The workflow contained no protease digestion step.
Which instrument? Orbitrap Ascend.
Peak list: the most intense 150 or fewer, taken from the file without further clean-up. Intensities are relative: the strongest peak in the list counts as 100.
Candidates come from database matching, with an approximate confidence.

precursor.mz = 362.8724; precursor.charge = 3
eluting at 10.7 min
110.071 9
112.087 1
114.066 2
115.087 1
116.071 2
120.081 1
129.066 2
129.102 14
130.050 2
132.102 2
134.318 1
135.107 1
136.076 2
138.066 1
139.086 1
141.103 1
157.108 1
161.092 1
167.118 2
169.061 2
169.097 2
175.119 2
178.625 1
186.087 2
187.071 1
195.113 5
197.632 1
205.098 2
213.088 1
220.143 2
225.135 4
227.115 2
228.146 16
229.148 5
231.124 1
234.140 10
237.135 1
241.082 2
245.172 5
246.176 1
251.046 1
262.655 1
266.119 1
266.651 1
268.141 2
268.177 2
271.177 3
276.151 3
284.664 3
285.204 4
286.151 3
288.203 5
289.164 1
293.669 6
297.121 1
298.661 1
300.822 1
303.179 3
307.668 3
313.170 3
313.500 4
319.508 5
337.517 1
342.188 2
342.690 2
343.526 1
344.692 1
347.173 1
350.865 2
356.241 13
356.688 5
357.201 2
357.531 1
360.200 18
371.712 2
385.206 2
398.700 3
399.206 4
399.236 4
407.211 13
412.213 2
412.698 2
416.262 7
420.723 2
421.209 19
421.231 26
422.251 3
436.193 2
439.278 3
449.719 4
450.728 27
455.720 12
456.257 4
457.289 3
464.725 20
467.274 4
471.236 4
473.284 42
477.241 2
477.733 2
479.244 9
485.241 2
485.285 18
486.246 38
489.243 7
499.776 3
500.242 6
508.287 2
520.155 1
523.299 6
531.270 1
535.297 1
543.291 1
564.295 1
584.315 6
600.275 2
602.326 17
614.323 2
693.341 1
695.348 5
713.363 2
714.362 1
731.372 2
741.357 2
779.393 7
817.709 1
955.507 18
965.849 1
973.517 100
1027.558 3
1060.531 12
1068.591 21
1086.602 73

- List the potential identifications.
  {"ARKEEGQRL": 0.99}

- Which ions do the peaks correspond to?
  132.102 -> y1; 288.203 -> y2; 416.262 -> y3; 473.284 -> y4; 602.326 -> y5; 731.372 -> y6; 508.287 -> y8(2+); 228.146 -> b2; 356.241 -> b3; 178.625 -> b3(2+); 485.285 -> b4; 614.323 -> b5; 307.668 -> b5(2+); 955.507 -> b8; 271.177 -> y2-NH3; 399.236 -> y3-NH3; 456.257 -> y4-NH3; 584.315 -> y5-H2O; 713.363 -> y6-H2O; 421.231 -> y7-H2O(2+); 499.776 -> y8-NH3(2+); 467.274 -> b4-H2O; 234.140 -> b4-H2O(2+); 298.661 -> b5-H2O(2+); 457.289 -> a4; 357.201 -> precursor-NH3(3+); 1086.602 -> precursor; 342.188 -> internal-GQR; 543.291 -> internal-RKEE; 112.087 -> imm(R-NH3); 229.148 -> b2 iso1; 714.362 -> y6-H2O iso1